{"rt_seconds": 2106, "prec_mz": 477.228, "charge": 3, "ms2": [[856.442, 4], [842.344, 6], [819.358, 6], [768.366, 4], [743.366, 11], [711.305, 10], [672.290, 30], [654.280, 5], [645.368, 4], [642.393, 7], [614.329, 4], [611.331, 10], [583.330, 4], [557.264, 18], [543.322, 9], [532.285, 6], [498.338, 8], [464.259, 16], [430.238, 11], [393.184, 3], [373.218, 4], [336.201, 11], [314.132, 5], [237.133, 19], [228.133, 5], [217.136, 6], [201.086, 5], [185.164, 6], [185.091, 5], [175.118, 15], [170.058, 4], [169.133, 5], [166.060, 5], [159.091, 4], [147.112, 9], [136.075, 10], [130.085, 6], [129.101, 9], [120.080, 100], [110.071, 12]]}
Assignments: 110.071: immonium H; 120.080: immonium F; 175.118: y1; 185.091: int. SP; 228.133: int. VQ; 237.133: b2; 336.201: b3; 373.218: y3; 464.259: b4; 557.264: y5; 583.330: a5; 611.331: b5; 654.280: y6-H2O; 672.290: y6; 819.358: y7
Ranking:
1. VHVQFFDD(-18.01)SPTR [low, 40%]
2. VHVQFFDDS(-18.01)PTR [low, 40%]
Too few site-determining ions to place the modification firmly.
From protein: DNA mismatch repair protein Msh6 (MSH6, P52701) | Organism: Homo sapiens | Measured neutral mass: 1428.662 Da

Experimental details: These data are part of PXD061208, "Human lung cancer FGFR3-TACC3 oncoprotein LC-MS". Sample organism: Homo sapiens. RIPA lysis, anti-FLAG M2 bead immunoprecipitation, FASP trypsin digestion; nanoLC (C18, 60 min gradient) on Orbitrap Exploris 480 with FAIMS (-40/-60 V), DDA HCD, label-free. Experimental condition: strain: A549; material: cell lysate immunoprecipitate; extract: anti-FLAG immunoprecipitation. The peptides come from proteins digested with trypsin. Acquisition: HCD on Orbitrap Exploris 480.